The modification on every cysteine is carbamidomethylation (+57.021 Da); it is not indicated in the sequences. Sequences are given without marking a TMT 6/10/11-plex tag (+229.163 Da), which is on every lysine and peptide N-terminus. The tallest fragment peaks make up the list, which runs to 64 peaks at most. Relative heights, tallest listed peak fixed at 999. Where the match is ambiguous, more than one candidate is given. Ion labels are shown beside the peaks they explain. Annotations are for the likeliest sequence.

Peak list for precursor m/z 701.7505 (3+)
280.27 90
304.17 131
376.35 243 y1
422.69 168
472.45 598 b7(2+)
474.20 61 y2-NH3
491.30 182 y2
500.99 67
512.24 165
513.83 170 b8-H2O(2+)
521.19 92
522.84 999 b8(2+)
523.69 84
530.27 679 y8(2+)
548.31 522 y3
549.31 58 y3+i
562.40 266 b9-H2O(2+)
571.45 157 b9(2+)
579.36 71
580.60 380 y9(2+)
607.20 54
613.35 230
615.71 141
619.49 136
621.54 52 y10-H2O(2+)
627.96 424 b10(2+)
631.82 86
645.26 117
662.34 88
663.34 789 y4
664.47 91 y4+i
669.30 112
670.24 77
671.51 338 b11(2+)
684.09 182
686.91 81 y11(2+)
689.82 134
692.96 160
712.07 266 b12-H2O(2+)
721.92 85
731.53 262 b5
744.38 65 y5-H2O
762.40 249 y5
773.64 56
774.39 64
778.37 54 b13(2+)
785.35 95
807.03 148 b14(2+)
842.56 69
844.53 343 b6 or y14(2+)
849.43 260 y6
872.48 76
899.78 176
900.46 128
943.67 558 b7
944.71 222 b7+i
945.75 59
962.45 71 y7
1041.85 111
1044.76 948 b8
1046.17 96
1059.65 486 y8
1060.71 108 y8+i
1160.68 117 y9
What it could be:
  VSTTLIVTPISVN(deam)GDK [98%]
Mods: deamidation on N13
Elemental formula: C88[13C]8H165N19[15N]2O30
Calculated monoisotopic mass: 2102.2240 Da
Organism: Paratrimastix pyriformis
Observed mass: 2102.230 Da
Order not fixed by the main ion series: V1-L5, I6-V7

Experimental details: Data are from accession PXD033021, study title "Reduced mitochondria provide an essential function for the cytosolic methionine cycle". Species of origin: Paratrimastix pyriformis. Sample conditions: material: cells; tmt channels: differential centrifugation subcellular fractions (LOPIT). Cleavage enzyme: trypsin. Acquisition: CID on Orbitrap Fusion. Fragment m/z values are accurate only to about 0.5.